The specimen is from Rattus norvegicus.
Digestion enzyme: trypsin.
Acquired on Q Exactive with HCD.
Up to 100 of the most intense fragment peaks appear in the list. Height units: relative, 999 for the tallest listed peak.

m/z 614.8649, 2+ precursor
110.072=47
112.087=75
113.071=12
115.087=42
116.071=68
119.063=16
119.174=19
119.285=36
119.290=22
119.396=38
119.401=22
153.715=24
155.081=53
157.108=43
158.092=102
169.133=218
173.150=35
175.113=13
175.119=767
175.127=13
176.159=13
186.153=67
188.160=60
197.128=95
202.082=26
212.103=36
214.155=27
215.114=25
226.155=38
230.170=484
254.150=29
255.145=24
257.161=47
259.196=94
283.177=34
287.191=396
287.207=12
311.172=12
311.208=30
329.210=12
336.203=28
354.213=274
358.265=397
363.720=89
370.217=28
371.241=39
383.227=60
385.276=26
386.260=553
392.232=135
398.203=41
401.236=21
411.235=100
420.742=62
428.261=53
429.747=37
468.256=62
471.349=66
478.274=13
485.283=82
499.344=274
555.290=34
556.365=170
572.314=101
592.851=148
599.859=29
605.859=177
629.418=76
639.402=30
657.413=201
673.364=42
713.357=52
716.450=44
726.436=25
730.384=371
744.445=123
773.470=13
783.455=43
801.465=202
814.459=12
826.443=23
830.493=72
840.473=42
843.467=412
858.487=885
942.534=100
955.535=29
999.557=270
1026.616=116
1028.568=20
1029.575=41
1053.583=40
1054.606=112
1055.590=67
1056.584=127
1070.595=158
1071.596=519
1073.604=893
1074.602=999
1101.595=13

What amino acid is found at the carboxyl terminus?
That is arginine (R).

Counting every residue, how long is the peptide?
Peptide length = 11 residues.

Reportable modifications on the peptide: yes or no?
Yes. To report: a TMT 6/10/11-plex tag on the N-terminus.

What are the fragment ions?
175.12 = y1 +R; 371.24 = y3 +PV; 428.26 = y4 +G; 485.28 = y5 +G; 572.31 = y6 +S; 673.36 = y7 +T; 730.38 = y8 +G; 843.47 = y9 +I; 942.53 = y10 +V; 287.19 = b1 +[TMT6plex]-G; 386.26 = b2 +V; 499.34 = b3 +I; 556.37 = b4 +G; 657.41 = b5 +T; 744.45 = b6 +S; 801.47 = b7 +G; 858.49 = b8 +G; 955.54 = b9 +P; 1054.61 = b10 +V; 157.11 = y1-H2O; 158.09 = y1-NH3; 257.16 = y2-NH3; 354.21 = y3-NH3; 411.24 = y4-NH3; 468.26 = y5-NH3; 555.29 = y6-NH3; 713.36 = y8-NH3; 826.44 = y9-NH3; 639.40 = b5-H2O; 726.44 = b6-H2O; 783.46 = b7-H2O; 840.47 = b8-H2O; 259.20 = a1; 358.27 = a2; 471.35 = a3; 629.42 = a5; 716.45 = a6; 773.47 = a7; 830.49 = a8; 1026.62 = a10; 605.86 = precursor-H2O^2; 155.08 = int(GP); 169.13 = int(PV-CO); 197.13 = int(PV); 202.08 = int(SGG); 212.10 = int(GGP); 254.15 = int(GPV); 311.17 = int(GGPV); 112.09 = R-NH3 immonium; 230.17 = tag ion

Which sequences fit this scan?
[TMT6plex]-GVIGTSGGPVR
Match probability: 99%
Not ruled out: nothing close

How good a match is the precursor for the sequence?
The mass error is +1.2 ppm, as the calculated m/z is 614.8642.

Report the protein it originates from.
Cochlin (Coch, A0ABK0LJ20), residues 106 to 116.

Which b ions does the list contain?
b1, b2, b3, b4, b5, b6, b7, b8, b9 and b10.